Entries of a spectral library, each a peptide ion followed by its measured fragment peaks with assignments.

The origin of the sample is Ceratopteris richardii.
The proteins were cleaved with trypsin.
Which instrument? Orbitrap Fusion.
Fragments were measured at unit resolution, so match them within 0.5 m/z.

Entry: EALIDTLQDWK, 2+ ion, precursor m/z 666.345
```
* 296.13;4 b3-H2O
* 302.21;8
* 314.16;9 b3
* 317.20;5
* 333.20;8 y2
* 360.20;4
* 381.23;8
* 409.28;12 b4-H2O
* 410.25;4
* 427.32;6 b4
* 430.24;14 y3-H2O
* 448.26;15 y3
* 509.73;4
* 524.32;4 b5-H2O
* 542.29;5 b5
* 543.28;5
* 544.32;5
* 556.56;5
* 562.29;5
* 566.41;14 y9²⁺
* 572.66;12
* 573.47;10
* 574.65;5
* 576.26;17 y4
* 577.28;5 y4 iso1
* 584.31;4
* 599.30;5
* 604.47;100
* 605.08;88
* 609.40;6
* 623.31;4
* 625.27;9 b6-H2O
* 626.33;4 b6-H2O iso1
* 631.38;4
* 633.52;4
* 636.31;4
* 639.83;5
* 642.42;6
* 643.31;7 b6
* 644.48;4
* 645.67;4
* 648.51;40
* 649.52;7
* 650.59;4
* 651.50;4
* 653.46;4
* 654.31;11
* 655.25;15
* 657.01;23
* 657.91;8
* 689.33;13 y5
* 707.67;8
* 708.28;5
* 712.23;4
* 720.36;9
* 738.42;4 b7-H2O
* 745.40;8
* 746.03;4
* 752.42;4
* 756.40;5 b7
* 769.31;16
* 770.33;4
* 786.79;5
* 790.31;15 y6
* 791.27;8 y6 iso1
* 811.62;5
* 832.54;6
* 860.64;8
* 867.51;6 b8-NH3
* 868.42;6
* 884.42;5 b8
* 887.41;5 y7-H2O
* 892.10;4
* 899.05;5
* 905.52;89 y7
* 906.49;70
* 907.40;11
* 916.37;23
* 917.47;14
* 918.48;4
* 996.58;6
* 999.42;6 b9
* 1000.47;4
* 1018.48;25 y8
* 1019.46;15 y8 iso1
* 1029.49;4
* 1030.55;4
* 1061.13;38
* 1061.96;6
* 1117.68;16
* 1118.46;5
* 1131.52;5 y9
* 1132.47;4 y9 iso1
* 1144.49;10
* 1145.50;7
* 1146.48;4
* 1167.59;7 b10-H2O
* 1184.50;6
* 1185.46;9 b10
* 1186.55;4 b10 iso1
```
Estimated confidence: 99%

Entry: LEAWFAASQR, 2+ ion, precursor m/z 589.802
```
* 215.17;18 a2
* 243.15;30 b2
* 279.21;11
* 288.21;11
* 300.89;4
* 303.17;5 y2
* 314.18;16 b3
* 315.13;5
* 389.26;4
* 390.14;36 y3
* 391.07;6 y3 iso1
* 431.99;11
* 433.42;6
* 455.21;4
* 457.97;4
* 461.17;43 y4
* 462.24;11 y4 iso1
* 465.29;4
* 466.85;25
* 468.81;20 y8²⁺
* 472.23;30 a4
* 473.21;9
* 474.51;4
* 476.34;5
* 480.26;6
* 482.65;7
* 484.48;4
* 488.61;5
* 494.59;6
* 495.70;4
* 500.23;38 b4
* 501.36;6 b4 iso1
* 502.25;4
* 512.37;6
* 513.50;4
* 514.34;4
* 516.18;8
* 518.57;10
* 523.37;4
* 524.10;6
* 525.54;6
* 532.31;62 y5
* 533.24;18
* 534.14;5
* 535.80;7
* 537.38;4
* 549.43;4
* 550.32;5
* 551.68;4
* 563.27;5
* 563.98;5
* 567.70;6
* 568.84;6
* 571.24;8
* 572.33;33
* 573.42;5
* 577.16;29
* 578.23;24
* 579.28;6
* 580.57;58 p-H2O²⁺
* 581.29;46
* 582.63;7
* 619.40;10
* 637.32;7
* 647.25;20 b5
* 648.08;11
* 660.29;5
* 662.14;4
* 676.35;5
* 678.38;7
* 679.37;100 y6
* 680.29;20 y6 iso1
* 681.10;4
* 687.35;4
* 691.85;4
* 700.43;5
* 705.35;5
* 707.29;9
* 718.25;25 b6
* 719.19;8 b6 iso1
* 732.15;5
* 759.67;4
* 771.24;5
* 775.53;4
* 789.37;17 b7
* 790.38;11 b7 iso1
* 800.47;5
* 801.41;5
* 803.07;5
* 835.43;8
* 836.24;6
* 863.43;4
* 865.45;35 y7
* 866.44;18 y7 iso1
* 876.25;5
* 936.44;87 y8
* 937.45;35 y8 iso1
* 938.42;4
* 963.49;12
* 964.36;15
```
Estimated confidence: 99%

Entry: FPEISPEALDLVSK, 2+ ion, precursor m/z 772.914
```
* 289.51;12
* 374.29;15 b3
* 382.10;13
* 399.38;12
* 444.12;13
* 446.28;12 y4
* 459.42;14
* 487.34;12 b4
* 494.70;13
* 496.22;12
* 503.48;16
* 518.91;14
* 528.37;12
* 534.86;15
* 563.66;16
* 567.21;14
* 574.46;22 b5
* 584.94;19
* 607.43;19
* 620.05;26
* 628.81;11
* 650.89;21
* 658.34;34
* 659.26;13
* 662.02;15
* 672.41;20
* 675.26;13
* 683.26;13
* 685.88;16
* 692.89;11
* 699.59;11 y13²⁺
* 703.21;21
* 705.52;17
* 708.34;13
* 709.34;11
* 715.42;25
* 719.40;16
* 728.20;11
* 735.46;15
* 739.30;18
* 744.39;18
* 745.45;22 y7
* 746.57;15
* 750.15;11
* 753.47;58
* 754.49;79
* 755.29;80
* 756.30;34
* 757.40;23
* 758.59;17
* 759.79;19
* 761.40;33
* 763.20;23
* 764.27;73 p-H2O²⁺
* 800.61;33 b7
* 803.75;17
* 804.88;15
* 807.09;11
* 825.36;21
* 826.32;17
* 857.34;14
* 858.80;19
* 861.65;26
* 867.23;14
* 871.37;14 b8
* 887.24;15
* 895.39;12
* 896.72;12
* 911.96;21
* 914.45;13
* 915.25;14
* 916.77;20
* 918.59;11
* 920.27;24
* 932.28;14
* 935.54;13
* 943.55;20
* 963.62;11
* 971.48;77 y9
* 972.61;22 y9 iso1
* 999.82;37
* 1015.29;13
* 1018.62;11
* 1024.30;12
* 1027.72;24
* 1028.62;18
* 1042.06;12
* 1052.62;14
* 1058.55;100 y10
* 1059.47;23 y10 iso1
* 1099.60;12 b10
* 1130.41;12
* 1164.65;21
* 1171.69;26 y11
* 1206.72;11
* 1233.19;11
* 1233.79;14
* 1293.20;15
* 1300.78;20 y12
* 1311.71;12 b12
```
Estimated confidence: 99%

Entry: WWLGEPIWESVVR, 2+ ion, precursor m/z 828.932
```
* 288.21;7
* 345.19;8 a2
* 356.19;4 y3-NH3
* 357.07;6
* 369.02;6
* 373.17;20 y3 or b2
* 374.12;4
* 454.34;4
* 460.68;6
* 469.20;6
* 482.28;38
* 483.37;20
* 484.32;7
* 486.24;11 b3
* 487.20;5
* 488.23;5
* 493.18;3 y8²⁺
* 509.08;3
* 543.32;4 b4
* 575.34;10
* 576.40;8
* 589.30;8 y5
* 590.48;4 y5 iso1
* 610.34;22
* 611.26;12
* 627.42;4
* 643.01;4
* 644.33;5 a5
* 645.44;5
* 655.39;5
* 672.25;32 b5
* 673.11;10 b5 iso1
* 692.97;6
* 693.78;12
* 724.12;4
* 736.48;4
* 749.64;6
* 750.51;8
* 758.16;4
* 775.33;10 y6
* 776.40;9
* 789.66;5
* 794.30;6
* 799.09;4
* 810.65;4
* 811.71;25
* 812.31;10
* 812.98;5
* 819.08;7
* 820.01;10 p-H2O²⁺
* 820.91;3
* 838.40;4
* 855.42;6
* 881.38;5
* 883.37;4
* 889.27;3
* 921.54;4
* 954.44;4
* 962.59;4
* 963.52;6
* 985.48;100 y8
* 986.47;55 y8 iso1
* 987.53;21
* 996.09;5
* 1029.55;34
* 1030.48;36
* 1031.41;23
* 1051.37;4
* 1056.36;4
* 1064.55;5
* 1065.40;10
* 1066.38;7
* 1068.47;3 b8
* 1114.52;11 y9
* 1115.50;9 y9 iso1
* 1151.63;4
* 1157.56;24
* 1158.56;34
* 1159.49;22
* 1160.48;8
* 1171.54;56 y10
* 1172.57;35 y10 iso1
* 1173.56;14
* 1198.31;5
* 1284.57;53 y11 or b10
* 1285.61;45
* 1286.69;18
* 1334.71;7
* 1335.65;4
* 1351.49;8
* 1352.57;9
* 1353.72;10
* 1384.97;4
* 1425.52;4
* 1463.98;4
* 1464.87;10
* 1465.81;30
* 1466.70;22
* 1467.84;5
* 1482.66;3 b12
```
Estimated confidence: 99%

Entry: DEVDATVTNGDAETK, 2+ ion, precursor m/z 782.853
```
* 276.10;1
* 344.30;3 b3
* 383.04;1
* 448.15;1
* 474.34;1
* 485.34;2
* 502.17;2 a5
* 507.20;1
* 512.79;1
* 530.30;1
* 546.19;1
* 559.58;1
* 574.74;1
* 583.20;2
* 587.32;3
* 592.23;1
* 596.34;100
* 597.31;5
* 597.96;2
* 613.27;4 b6-H2O
* 614.07;1 b6-H2O iso1
* 620.42;3 y6
* 621.40;3
* 631.05;3 b6
* 641.23;2
* 652.18;2
* 660.89;1
* 678.10;2
* 680.04;1
* 682.32;6
* 685.36;1
* 687.74;1
* 690.33;9
* 691.26;1
* 695.68;3
* 697.18;1
* 702.98;1
* 712.44;4
* 713.68;5
* 714.45;1
* 720.07;2
* 725.06;1
* 727.03;2
* 728.60;2
* 729.39;1
* 730.29;2 b7
* 731.35;1 b7 iso1
* 734.39;3 y7
* 737.46;1
* 743.11;2
* 744.10;2
* 745.80;2
* 746.45;2
* 747.79;2
* 749.45;3
* 751.81;3
* 752.61;1
* 753.92;4
* 756.86;1
* 758.24;3
* 759.81;2
* 764.34;9
* 765.36;16
* 766.15;3
* 770.58;4
* 774.11;5
* 803.44;1
* 808.32;3
* 813.49;1
* 817.21;2
* 835.40;9 y8
* 836.34;4 y8 iso1
* 837.37;1
* 838.18;1
* 917.33;2
* 934.47;11 y9
* 936.45;3
* 957.45;2
* 1018.45;1
* 1035.49;2 y10
* 1036.41;2
* 1045.62;1
* 1106.44;4 y11
* 1107.23;2
* 1172.38;1
* 1188.55;3 b12
* 1191.53;7
* 1192.50;2
* 1221.40;6 y12
* 1222.44;3 y12 iso1
* 1317.49;3 b13
* 1318.59;1 b13 iso1
```
Estimated confidence: 99%